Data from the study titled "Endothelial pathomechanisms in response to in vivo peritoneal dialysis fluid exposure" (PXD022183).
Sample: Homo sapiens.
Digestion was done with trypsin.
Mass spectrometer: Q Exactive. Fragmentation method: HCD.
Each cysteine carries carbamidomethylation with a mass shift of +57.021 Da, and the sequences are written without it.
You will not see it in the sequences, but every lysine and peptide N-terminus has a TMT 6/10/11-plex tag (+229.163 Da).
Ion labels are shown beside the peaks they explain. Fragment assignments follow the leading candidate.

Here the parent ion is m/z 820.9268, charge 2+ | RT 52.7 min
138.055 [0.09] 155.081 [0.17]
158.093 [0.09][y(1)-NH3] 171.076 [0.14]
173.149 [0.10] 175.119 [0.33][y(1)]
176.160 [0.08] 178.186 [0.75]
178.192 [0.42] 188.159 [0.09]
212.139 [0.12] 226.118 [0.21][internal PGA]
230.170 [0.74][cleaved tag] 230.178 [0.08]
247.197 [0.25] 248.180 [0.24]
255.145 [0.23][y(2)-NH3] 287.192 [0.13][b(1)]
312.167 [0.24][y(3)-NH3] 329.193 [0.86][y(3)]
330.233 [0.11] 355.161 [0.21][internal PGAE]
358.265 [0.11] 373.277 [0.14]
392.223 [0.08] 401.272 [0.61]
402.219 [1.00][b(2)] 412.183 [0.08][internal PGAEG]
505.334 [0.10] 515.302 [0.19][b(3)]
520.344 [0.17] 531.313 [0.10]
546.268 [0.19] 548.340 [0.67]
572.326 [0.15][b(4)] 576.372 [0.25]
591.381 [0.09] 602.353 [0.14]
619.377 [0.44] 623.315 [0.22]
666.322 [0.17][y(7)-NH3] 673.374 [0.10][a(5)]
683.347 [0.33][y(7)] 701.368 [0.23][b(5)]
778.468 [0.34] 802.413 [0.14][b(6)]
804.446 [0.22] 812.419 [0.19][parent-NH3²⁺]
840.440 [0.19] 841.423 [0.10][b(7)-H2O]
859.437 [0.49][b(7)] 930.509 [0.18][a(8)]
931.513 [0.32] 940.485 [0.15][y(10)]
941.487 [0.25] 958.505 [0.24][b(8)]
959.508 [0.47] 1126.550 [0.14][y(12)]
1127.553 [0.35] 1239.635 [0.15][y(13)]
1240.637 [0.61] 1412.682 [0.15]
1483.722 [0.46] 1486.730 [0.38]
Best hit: GDIGETGVPGAEGPR, confident, 99%
Molecular formula: C66[13C]4H114N19[15N]O25; Share of listed intensity explained: 42%; Bond coverage: 10 of 14; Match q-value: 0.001; Species: Homo sapiens; Observed mass: 1639.839 Da; Residues the ladder does not order: P9-E12, G13-P14